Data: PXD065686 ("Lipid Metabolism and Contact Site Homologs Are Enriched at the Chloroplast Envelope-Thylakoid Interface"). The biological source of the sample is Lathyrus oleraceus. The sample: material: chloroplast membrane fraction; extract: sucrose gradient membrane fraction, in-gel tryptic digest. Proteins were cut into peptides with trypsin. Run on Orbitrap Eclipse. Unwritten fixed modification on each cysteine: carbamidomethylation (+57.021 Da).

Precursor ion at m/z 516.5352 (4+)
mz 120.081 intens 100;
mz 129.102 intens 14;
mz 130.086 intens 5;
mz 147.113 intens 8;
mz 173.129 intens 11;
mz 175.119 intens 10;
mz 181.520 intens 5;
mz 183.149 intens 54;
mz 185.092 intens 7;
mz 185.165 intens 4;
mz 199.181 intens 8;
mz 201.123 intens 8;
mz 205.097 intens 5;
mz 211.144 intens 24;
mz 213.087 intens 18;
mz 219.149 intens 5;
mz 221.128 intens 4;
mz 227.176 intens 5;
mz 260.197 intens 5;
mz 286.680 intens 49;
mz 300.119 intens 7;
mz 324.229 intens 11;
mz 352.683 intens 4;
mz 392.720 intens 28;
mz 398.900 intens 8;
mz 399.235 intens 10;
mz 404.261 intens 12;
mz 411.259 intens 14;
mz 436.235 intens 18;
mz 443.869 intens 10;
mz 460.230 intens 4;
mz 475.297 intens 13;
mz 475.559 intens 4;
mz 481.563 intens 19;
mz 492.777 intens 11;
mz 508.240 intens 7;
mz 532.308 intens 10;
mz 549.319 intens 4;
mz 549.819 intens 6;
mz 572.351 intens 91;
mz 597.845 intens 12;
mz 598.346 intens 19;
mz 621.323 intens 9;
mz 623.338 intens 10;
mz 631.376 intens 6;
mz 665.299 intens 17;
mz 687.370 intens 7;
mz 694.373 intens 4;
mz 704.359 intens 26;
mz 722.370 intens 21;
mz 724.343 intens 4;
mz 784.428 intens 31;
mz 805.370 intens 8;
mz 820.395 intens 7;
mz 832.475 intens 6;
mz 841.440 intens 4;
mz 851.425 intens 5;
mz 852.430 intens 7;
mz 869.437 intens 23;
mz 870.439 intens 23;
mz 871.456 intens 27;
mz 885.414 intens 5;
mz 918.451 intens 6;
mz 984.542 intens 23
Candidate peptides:
1) KYSEITFPILSPDPATKR (secure, 99%)
Chemical formula: C95H151N23O28; Calculated monoisotopic mass: 2062.1099 Da; Cleavages seen: 13 of 17; Source protein: Cytochrome f (petA, P00155); Measured neutral mass: 2062.112 Da; Order not fixed by the main ion series: K1-E4, T16-K17
Ion assignments: 120.081 Imm-F; 173.129 LS-28 internal; 175.119 y1; 183.149 PI-28 internal; 185.092 SP internal; 199.181 IL-28 internal; 201.123 LS internal; 211.144 PI internal; 213.087 PD internal; 227.176 IL internal; 286.680 y5(2+); 300.119 SPD internal; 324.229 PIL internal; 352.683 b6-18(2+); 392.720 y7(2+); 398.900 y11(3+); 399.235 y11(3+)+i; 404.261 y3; 411.259 PILS internal; 436.235 y8(2+); 475.297 y4; 492.777 y9(2+); 508.240 b4; 549.319 y10(2+); 572.351 y5; 597.845 y11(2+); 621.323 b5; 623.338 PILSPD internal; 687.370 y6; 694.373 a6; 704.359 b6-18; 722.370 b6; 784.428 y7; 841.440 a7; 851.425 b7-18; 869.437 b7; 870.439 b7+i; 871.456 y8; 984.542 y9
Apparently also in the isolation window: KEDIDGFLVGGASLK/3 at m/z 516.95, with 147.113 y1; 260.197 y2; 532.308 y6; 631.376 y7; 805.370 b7; 918.451 b8